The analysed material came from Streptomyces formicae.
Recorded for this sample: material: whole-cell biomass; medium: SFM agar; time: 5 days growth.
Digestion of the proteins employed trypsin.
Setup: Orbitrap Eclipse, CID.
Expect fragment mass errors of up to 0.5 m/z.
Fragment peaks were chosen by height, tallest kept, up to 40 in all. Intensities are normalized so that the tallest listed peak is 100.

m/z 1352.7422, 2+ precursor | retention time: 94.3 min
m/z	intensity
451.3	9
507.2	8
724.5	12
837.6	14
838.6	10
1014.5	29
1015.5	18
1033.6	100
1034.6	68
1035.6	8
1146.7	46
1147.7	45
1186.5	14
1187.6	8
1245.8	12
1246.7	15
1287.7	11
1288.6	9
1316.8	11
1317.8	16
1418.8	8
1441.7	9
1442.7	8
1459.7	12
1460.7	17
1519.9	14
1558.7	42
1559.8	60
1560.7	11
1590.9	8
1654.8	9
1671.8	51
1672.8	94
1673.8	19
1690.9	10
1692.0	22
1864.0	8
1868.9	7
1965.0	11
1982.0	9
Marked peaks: 1033.6 y6 | 1034.6 y6 M+1 | 1671.8 b14 | 1146.7 y7 | 1558.7 b13 | 1014.5 b7 | 1015.5 b7 M+1 | 1186.5 b9 | 837.6 y4 | 724.5 y3 | 1459.7 b12 | 1245.8 y8 | 1316.8 y9 | 1287.7 b10 | 1690.9 y13 | 1654.8 b14-17 | 451.3 y1 | 1288.6 b10 M+1 | 1441.7 b12-18 | 1187.6 b9 M+1 | 507.2 b2
Best candidate: [TMTpro]-SDAYTGDTATTAVLPVLC[Carbamidomethyl]LK[TMTpro]
Posterior probability: 0.99
Other contenders: n/a
PTMs: a TMTpro tag on the N-terminus, carbamidomethylation on C18 and a TMTpro tag on K20 | Monoisotopic mass: 2703.4650 Da | Bond coverage: 11 of 19 | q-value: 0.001 | Protein: Flagellar hook-length control protein FliK (KY5_7610, A0A291QM47) | Location: 60-79 | Organism: Streptomyces formicae | Observed mass: 2703.470 Da